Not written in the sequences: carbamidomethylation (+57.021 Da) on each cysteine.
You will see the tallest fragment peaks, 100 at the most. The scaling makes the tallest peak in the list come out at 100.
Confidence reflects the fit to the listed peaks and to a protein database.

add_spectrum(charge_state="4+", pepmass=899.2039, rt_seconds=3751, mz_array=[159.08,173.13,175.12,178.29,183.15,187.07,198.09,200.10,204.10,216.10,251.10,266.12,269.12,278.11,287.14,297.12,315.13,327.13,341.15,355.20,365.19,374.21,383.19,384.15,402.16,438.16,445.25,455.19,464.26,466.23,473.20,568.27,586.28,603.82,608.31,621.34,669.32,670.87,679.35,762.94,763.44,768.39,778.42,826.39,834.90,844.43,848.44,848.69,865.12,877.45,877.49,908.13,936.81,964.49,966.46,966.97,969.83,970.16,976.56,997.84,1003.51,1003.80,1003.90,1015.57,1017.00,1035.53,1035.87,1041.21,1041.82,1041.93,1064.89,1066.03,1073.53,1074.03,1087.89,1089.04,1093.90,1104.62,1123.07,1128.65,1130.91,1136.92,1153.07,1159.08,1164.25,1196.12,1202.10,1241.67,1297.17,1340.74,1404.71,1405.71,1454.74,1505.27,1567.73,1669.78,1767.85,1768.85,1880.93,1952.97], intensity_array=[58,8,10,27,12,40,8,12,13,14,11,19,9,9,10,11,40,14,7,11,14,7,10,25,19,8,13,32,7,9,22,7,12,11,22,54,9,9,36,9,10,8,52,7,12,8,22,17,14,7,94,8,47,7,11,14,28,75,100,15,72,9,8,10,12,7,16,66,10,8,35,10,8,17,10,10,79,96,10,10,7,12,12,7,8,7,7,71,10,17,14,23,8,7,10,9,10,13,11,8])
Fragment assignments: 159.08: a2 | 175.12: y1 | 187.07: b2 | 198.09: int(QS-H2O) | 200.10: int(AQ) | 216.10: int(QS) | 266.12: int(HQ) | 287.14: a3 | 297.12: b3-H2O | 315.13: b3 | 365.19: int(VHQ) | 374.21: y4 | 384.15: b4-H2O | 402.16: b4 | 445.25: y5 | 455.19: b5-H2O | 464.26: int(VHQV) | 473.20: b5 | 568.27: b6-H2O | 586.28: b6 | 608.31: y6 | 621.34: y12++ | 669.32: b7-H2O | 670.87: y13++ | 679.35: y7 | 762.94: y15++ | 763.44: y15++ isotope | 768.39: b8-H2O | 778.42: y8 | 877.49: y9 | 936.81: y26+++ | 969.83: y27+++ | 970.16: y27+++ isotope | 976.56: y10 | 1003.51: y28+++ | 1041.21: y29+++ | 1064.89: y30+++ | 1093.90: y31+++ | 1104.62: y11 | 1241.67: y12 | 1340.74: y13 | 1404.71: y26++
Rank 1: DAQSALTVSETTFGRDFNEALVHQVVVAYAAGAR
Estimated probability: 99%
Modifications: none
Molecular formula: C157H245N45O52
Bond coverage: 19 of 33
From protein: Large ribosomal subunit protein uL4 (rplD, P60725)
Location: 7-40
Species: Escherichia coli
Precursor neutral mass: 3592.786 Da

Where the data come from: This one is from Escherichia coli. Anti-FLAG pulldown with TEV elution; sulfo-SDA crosslinking (50-1000 µM) with UV stimulation at 365 nm; LysC/trypsin digestion; Superdex peptide SEC fractionation; nanoLC on 50 cm EASY-Spray C18; Orbitrap Fusion Lumos DDA with HCD; xiSEARCH. Proteins were subjected to digestion with trypsin. Instrument | Orbitrap Fusion Lumos.